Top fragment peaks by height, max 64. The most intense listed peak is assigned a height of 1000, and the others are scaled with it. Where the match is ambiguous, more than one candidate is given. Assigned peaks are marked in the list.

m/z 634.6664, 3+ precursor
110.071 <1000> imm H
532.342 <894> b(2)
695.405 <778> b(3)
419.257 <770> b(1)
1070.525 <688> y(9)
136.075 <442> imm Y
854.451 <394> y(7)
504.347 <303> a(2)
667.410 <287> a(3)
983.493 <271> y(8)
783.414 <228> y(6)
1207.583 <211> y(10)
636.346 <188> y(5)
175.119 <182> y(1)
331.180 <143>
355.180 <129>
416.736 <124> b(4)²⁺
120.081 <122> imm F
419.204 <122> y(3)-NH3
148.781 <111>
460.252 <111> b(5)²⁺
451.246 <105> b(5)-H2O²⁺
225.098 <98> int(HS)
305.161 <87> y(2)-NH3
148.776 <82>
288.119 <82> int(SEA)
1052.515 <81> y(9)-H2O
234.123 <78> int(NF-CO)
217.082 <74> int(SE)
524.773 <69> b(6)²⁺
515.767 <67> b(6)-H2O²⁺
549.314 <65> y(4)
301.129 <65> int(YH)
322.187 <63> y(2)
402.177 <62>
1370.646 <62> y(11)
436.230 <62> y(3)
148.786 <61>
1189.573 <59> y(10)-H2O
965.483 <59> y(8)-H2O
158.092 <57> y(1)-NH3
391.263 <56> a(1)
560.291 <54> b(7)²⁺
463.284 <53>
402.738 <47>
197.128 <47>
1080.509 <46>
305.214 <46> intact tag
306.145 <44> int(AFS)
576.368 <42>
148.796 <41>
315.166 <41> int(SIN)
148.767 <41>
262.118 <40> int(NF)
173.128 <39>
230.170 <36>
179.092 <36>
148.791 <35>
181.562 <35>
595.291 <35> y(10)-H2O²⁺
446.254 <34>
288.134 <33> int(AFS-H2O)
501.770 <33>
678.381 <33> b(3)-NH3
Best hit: (tmtpro)-NLYHSEAFSINFR
Confidence: 99%
Mods: a TMTpro tag on the N-terminus
Molecular formula: C81[13C]7H129N21[15N]2O24
Monoisotopic mass: 1900.9756 Da
Explained intensity: 88%
Protein: Alpha-1-antiproteinase (SERPINA1, P34955)
Protein positions: 158-170
Protein's organism: Bos taurus
Neutral mass: 1900.977 Da

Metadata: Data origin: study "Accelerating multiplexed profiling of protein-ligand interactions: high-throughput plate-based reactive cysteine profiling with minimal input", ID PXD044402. Taxon: Homo sapiens. Sample details: strain: HEK293T; material: cell lysate; extract: DBIA-labelled cysteine peptides, streptavidin enrichment. The protease here was trypsin. MS/MS on Orbitrap Eclipse, fragmentation by HCD.